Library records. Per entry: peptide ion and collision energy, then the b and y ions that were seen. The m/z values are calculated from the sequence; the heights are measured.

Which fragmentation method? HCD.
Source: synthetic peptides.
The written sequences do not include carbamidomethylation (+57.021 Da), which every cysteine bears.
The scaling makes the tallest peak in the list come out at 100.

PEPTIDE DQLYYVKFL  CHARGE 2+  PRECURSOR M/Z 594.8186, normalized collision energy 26
BEGIN PEAKS
[244.093,100] b2
[832.460,52] y6
[357.177,38] b3
[945.544,34] y7
[407.265,33] y3
[669.397,33] y5
[279.170,17] y2
[506.334,16] y4
[520.240,10] b4
[782.372,9] b6
[683.304,8] b5
[1057.535,8] b8
[132.102,7] y1
[473.276,2] y7²⁺
[910.467,2] b7
END PEAKS

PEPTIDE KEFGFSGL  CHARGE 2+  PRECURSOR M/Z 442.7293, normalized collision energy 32
BEGIN PEAKS
[132.102,100] y1
[189.123,76] y2
[462.235,30] b4
[753.357,29] b7
[609.303,25] b5
[276.155,19] y3
[405.213,19] b3
[258.145,17] b2
[696.335,14] b6
[627.314,3] y6
END PEAKS

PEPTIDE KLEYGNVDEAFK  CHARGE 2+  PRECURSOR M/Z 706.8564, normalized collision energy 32
BEGIN PEAKS
[1171.527,100] y10
[1042.484,86] y9
[879.421,70] y8
[294.181,61] y2
[1284.611,59] y11
[147.113,57] y1
[494.261,55] y4
[365.218,41] y3
[609.288,39] y5
[1119.532,36] b10
[371.229,34] b3
[242.186,30] b2
[919.452,30] b8
[1048.495,20] b9
[708.356,18] y6
[822.399,16] y7
[534.292,14] b4
[804.425,14] b7
[1266.600,14] b11
[705.357,9] b6
[460.230,5] b8²⁺
[591.314,5] b5
[524.751,2] b9²⁺
END PEAKS

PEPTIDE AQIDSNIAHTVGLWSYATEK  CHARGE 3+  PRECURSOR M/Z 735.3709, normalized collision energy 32
BEGIN PEAKS
[200.103,100] b2
[1003.005,46] y18²⁺
[946.463,28] y17²⁺
[1054.520,26] y9
[698.336,21] y6
[884.415,18] y7
[377.203,14] y3
[888.949,14] y16²⁺
[1254.636,14] y11
[147.113,11] y1
[448.240,11] y4
[696.351,11] y12²⁺
[611.304,10] y5
[1391.695,10] y12
[1153.589,9] y10
[276.155,6] y2
[313.187,6] b3
[1462.733,6] y13
[845.433,4] y15²⁺
[997.499,4] y8
[731.870,2] y13²⁺
[797.405,2] b15²⁺
[428.214,1] b4
[526.262,1] b10²⁺
END PEAKS

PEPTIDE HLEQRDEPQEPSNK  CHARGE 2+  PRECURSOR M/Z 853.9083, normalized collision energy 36
BEGIN PEAKS
[445.241,100] y4
[1262.576,62] b10
[251.150,42] b2
[779.379,36] b6
[908.422,36] b7
[261.156,30] y2
[1133.533,27] b9
[631.792,22] b10²⁺
[348.188,19] y3
[799.394,10] y7
[567.270,8] b9²⁺
[928.437,6] y8
END PEAKS

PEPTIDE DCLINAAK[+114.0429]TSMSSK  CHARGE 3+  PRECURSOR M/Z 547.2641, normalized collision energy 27
BEGIN PEAKS
[276.065,100] b2
[640.297,92] y6
[626.322,80] y11²⁺
[682.864,79] y12²⁺
[569.780,69] y10²⁺
[882.435,43] y7
[389.149,38] b3
[539.249,38] y5
[953.472,31] y8
[512.758,30] y9²⁺
[441.721,29] y7²⁺
[1024.509,25] y9
[1138.552,25] y10
[477.240,24] y8²⁺
[687.313,21] b6
[321.177,18] y3
[147.113,14] y1
[502.233,13] b4
[452.217,12] y4
[234.145,9] y2
[762.879,8] y13²⁺
[616.276,7] b5
[758.350,5] b7
[161.092,3] y3²⁺
[320.652,3] y6²⁺
[500.748,3] b8²⁺
END PEAKS

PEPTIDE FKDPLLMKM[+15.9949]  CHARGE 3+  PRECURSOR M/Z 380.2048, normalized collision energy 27
BEGIN PEAKS
[425.189,100] y3
[538.273,98] y4
[294.148,87] y2
[488.250,57] b4
[391.198,49] b3
[601.334,45] b5
[166.053,37] y1
[276.171,13] b2
[269.640,12] y4²⁺
[196.102,4] b3²⁺
[496.269,4] y8²⁺
[244.629,3] b4²⁺
[651.357,3] y5
[714.419,3] b6
[748.410,3] y6
[374.708,2] y6²⁺
[301.171,1] b5²⁺
END PEAKS

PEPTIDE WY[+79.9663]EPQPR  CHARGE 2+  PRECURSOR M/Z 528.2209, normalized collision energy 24
BEGIN PEAKS
[497.283,100] y4
[869.355,95] y6
[626.326,91] y5
[272.172,63] y2
[430.116,57] b2
[559.159,42] b3
[784.270,11] b5
[400.230,6] y3
[175.119,4] y1
[656.212,4] b4
END PEAKS